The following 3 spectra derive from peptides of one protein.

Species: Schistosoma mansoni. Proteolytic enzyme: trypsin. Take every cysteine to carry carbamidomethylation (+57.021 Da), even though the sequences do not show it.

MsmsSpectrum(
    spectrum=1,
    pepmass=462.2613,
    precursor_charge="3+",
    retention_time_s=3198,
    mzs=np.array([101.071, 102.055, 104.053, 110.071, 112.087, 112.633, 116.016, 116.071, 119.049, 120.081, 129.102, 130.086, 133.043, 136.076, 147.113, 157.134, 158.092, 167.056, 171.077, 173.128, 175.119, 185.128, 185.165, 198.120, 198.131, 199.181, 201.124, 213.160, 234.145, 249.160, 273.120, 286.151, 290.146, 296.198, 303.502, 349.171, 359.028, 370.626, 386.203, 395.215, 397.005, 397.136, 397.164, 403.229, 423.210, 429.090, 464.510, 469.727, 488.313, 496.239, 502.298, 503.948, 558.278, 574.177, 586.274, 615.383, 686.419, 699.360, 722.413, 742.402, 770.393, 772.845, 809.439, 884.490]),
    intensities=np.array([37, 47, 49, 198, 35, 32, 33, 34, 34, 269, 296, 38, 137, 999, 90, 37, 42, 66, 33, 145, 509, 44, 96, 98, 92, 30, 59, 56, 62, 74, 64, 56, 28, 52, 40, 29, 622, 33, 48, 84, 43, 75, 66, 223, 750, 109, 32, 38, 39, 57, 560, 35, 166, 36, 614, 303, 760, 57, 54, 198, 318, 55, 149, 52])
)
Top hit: REHYLAIVLDR
Confidence: 99%
Peak identities: y1 (175.119) | y2 (290.146) | y3 (403.229) | y4 (502.298) | y5 (615.383) | y6 (686.419) | b2 (286.151) | b3 (423.210) | b4 (586.274) | b5 (699.360) | b6 (770.393) | y1-NH3 (158.092) | y2-NH3 (273.120) | y3-NH3 (386.203) | a3 (395.215) | a4 (558.278) | a6 (742.402) | internal LA-CO (157.134) | internal LA (185.128) | internal IV-CO (185.165) | internal IV (213.160) | imm E (102.055) | imm H (110.071) | imm R-NH3 (112.087) | imm Y (136.076)

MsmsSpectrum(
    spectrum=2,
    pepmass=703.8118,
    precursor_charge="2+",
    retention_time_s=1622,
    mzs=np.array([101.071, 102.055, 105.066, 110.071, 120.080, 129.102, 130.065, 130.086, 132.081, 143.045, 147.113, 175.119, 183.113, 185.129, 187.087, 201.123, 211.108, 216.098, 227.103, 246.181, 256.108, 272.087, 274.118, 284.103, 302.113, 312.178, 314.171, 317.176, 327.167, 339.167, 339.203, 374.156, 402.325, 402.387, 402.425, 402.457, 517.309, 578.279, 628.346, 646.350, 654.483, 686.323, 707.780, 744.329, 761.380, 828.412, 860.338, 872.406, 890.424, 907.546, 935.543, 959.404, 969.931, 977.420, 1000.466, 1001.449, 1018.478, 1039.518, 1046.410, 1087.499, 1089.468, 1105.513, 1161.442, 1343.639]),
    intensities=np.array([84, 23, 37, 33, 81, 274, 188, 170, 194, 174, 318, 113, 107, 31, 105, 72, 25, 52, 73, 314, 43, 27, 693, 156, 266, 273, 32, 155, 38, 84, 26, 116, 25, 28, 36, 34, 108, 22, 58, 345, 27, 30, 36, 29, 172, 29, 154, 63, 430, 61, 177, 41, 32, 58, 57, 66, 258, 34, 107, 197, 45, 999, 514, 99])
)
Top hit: DWSQEDERDVK
Confidence: 99%
Peak identities: y1 (147.113) | y2 (246.181) | y4 (517.309) | y5 (646.350) | y6 (761.380) | y7 (890.424) | y8 (1018.478) | y9 (1105.513) | b2 (302.113) | b8 (1046.410) | b9 (1161.442) | y1-H2O (129.102) | y1-NH3 (130.086) | y5-H2O (628.346) | y7-H2O (872.406) | y8-H2O (1000.466) | y8-NH3 (1001.449) | y9-H2O (1087.499) | b2-H2O (284.103) | a2 (274.118) | internal SQ (216.098) | imm Q (101.071) | imm E (102.055)

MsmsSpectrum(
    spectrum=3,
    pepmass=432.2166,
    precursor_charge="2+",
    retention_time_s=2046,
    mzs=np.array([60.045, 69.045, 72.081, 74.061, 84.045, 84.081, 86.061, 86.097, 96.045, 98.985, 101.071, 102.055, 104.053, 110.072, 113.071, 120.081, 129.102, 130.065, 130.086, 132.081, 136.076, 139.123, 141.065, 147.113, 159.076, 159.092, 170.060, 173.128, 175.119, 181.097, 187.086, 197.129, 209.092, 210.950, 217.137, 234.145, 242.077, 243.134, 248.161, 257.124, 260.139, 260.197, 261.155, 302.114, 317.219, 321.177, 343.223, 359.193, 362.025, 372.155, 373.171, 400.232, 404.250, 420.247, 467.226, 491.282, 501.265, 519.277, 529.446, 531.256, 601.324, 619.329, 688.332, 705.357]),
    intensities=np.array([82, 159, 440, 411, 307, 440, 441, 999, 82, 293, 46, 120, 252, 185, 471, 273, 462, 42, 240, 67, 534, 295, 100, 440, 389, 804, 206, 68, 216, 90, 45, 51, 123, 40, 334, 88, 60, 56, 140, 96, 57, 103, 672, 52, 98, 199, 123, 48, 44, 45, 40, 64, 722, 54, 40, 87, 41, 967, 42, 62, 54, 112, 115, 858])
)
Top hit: GTWDSGLK
Confidence: 99%
Peak identities: y1 (147.113) | y2 (260.197) | y3 (317.219) | y4 (404.250) | y5 (519.277) | y5 2+ (260.139) | y6 (705.357) | b2 (159.076) | y1-H2O (129.102) | y1-NH3 (130.086) | y5-H2O (501.265) | y6-NH3 (688.332) | b2-H2O (141.065) | internal WD (302.114) | internal DSGL (373.171) | imm S (60.045) | imm T (74.061) | imm K-NH3 (84.081) | imm L/I (86.097) | imm W (159.092)

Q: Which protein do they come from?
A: Succinate--CoA ligase [ADP-forming] subunit beta, mitochondrial (A0A3Q0KS94).

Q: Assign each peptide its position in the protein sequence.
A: GTWDSGLK (93-100), REHYLAIVLDR (149-159), DWSQEDERDVK (275-285).

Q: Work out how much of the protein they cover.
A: 30 of 445 residues, which is 7%.